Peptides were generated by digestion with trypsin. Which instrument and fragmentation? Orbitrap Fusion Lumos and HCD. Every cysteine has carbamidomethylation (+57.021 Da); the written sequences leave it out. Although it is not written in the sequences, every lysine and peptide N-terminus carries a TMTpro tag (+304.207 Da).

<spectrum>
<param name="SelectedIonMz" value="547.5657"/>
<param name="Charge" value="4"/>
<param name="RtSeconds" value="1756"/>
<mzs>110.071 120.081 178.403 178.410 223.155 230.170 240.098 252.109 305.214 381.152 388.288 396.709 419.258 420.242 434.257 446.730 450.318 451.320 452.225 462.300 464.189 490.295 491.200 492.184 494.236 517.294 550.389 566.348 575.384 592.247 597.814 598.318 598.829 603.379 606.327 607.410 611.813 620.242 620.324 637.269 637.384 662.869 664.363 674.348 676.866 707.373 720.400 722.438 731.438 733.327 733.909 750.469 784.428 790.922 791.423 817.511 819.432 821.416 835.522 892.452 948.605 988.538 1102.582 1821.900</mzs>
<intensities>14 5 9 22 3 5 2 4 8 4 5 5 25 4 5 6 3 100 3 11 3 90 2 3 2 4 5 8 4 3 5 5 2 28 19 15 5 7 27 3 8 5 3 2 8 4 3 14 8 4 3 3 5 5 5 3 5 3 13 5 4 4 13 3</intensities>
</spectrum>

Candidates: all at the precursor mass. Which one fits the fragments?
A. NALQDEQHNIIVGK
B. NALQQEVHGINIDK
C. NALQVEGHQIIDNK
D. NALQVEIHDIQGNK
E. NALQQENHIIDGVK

The answer is E.

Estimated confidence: 99%
Fragment ions: 451.320 is y(1) | 490.295 is b(2) | 603.379 is b(3) | 620.324 is b(8) 2+ | 419.258 is b(1) | 607.410 is y(3) | 110.071 is H immonium | 722.438 is y(4) | 835.522 is y(5) | 1102.582 is b(7) | 462.300 is a(2) | 305.214 is intact tag | 676.866 is b(9) 2+ | 731.438 is b(4) | 550.389 is y(2) | 611.813 is b(8)-NH3 2+ | 791.423 is b(11) 2+ 13C | 819.432 is b(12) 2+ | 784.428 is y(11)-NH3 2+ | 790.922 is b(11) 2+ | 948.605 is y(6) | 381.152 is ENH internal | 575.384 is a(3) | 252.109 is NH internal | 988.538 is b(6) | 720.400 is y(10)-NH3 2+ | 817.511 is y(5)-H2O | 494.236 is ENHI internal